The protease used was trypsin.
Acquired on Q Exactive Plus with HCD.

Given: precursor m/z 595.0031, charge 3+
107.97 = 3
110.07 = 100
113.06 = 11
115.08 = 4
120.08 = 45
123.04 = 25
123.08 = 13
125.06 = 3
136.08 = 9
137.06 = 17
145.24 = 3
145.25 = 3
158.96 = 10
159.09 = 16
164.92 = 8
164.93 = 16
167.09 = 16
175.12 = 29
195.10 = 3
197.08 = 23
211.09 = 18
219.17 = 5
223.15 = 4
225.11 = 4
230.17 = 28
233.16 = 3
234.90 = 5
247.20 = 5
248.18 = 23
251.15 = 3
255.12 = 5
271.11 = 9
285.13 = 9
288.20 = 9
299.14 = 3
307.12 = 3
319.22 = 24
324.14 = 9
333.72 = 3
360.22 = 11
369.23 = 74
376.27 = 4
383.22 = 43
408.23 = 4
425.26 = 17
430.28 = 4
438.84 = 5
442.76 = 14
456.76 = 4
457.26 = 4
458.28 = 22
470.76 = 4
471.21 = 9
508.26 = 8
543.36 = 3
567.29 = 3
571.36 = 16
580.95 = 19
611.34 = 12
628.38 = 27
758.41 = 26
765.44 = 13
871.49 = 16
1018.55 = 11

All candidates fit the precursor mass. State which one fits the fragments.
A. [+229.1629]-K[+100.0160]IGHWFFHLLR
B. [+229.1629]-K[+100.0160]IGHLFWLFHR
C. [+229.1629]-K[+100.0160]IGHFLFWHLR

C - [+229.1629]-K[+100.0160]IGHFLFWHLR.

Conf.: 0.90
Fragment ions: 175.12: y1; 288.20: y2; 425.26: y3; 611.34: y4; 758.41: y5; 871.49: y6; 1018.55: y7; 458.28: b1; 571.36: b2; 628.38: b3; 765.44: b4; 383.22: b4 2+; 456.76: b5 2+; 408.23: y3-NH3; 430.28: a1; 543.36: a2; 223.15: internal HL-CO; 251.15: internal HL; 285.13: internal HF; 324.14: internal WH; 471.21: internal FWH; 110.07: immonium H; 120.08: immonium F; 159.09: immonium W; 230.17: cleaved tag; 457.26: b5 2+ M+1